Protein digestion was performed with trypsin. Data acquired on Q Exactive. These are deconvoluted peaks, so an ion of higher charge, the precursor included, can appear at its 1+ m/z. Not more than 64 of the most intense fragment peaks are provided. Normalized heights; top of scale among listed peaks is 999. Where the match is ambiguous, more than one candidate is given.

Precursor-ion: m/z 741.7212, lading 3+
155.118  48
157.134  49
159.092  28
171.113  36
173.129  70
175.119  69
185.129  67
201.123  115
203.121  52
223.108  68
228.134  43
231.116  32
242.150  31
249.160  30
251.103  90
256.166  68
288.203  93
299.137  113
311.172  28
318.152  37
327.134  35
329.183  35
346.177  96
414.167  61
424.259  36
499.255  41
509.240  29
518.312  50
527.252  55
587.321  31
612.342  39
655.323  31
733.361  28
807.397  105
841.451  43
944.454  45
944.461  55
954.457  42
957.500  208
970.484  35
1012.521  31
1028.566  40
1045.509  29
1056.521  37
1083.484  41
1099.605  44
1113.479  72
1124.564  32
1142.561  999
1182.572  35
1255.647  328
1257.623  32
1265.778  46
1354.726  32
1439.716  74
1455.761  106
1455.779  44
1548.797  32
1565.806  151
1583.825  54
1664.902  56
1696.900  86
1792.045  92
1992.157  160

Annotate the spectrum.
173.13 [a2], 175.12 [y1], 201.12 [b2], 223.11 [internal SY-CO], 242.15 [internal LQ], 251.10 [internal SY], 299.14 [internal YY-CO], 311.17 [internal QTV-H2O], 327.13 [internal YY], 329.18 [internal QTV], 346.18 [b3-H2O], 414.17 [internal SYY], 499.26 [a4], 509.24 [b4-H2O], 518.31 [y4], 527.25 [b4], 807.40 [y7], 944.46 [y8], 1045.51 [y9], 1142.56 [y10], 1255.65 [y11], 1354.73 [y12], 1455.76 [y13], 1565.81 [y14-H2O], 1583.83 [y14], 1696.90 [y15]

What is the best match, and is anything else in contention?
  ISYYLQTVIPTHSSDMLVR (prob. 99%)

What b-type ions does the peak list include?
b2 and b4.

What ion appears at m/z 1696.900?
m/z 1696.900 corresponds to y15, i.e. the last 15 residues (LQTVIPTHSSDMLVR), charge 1+.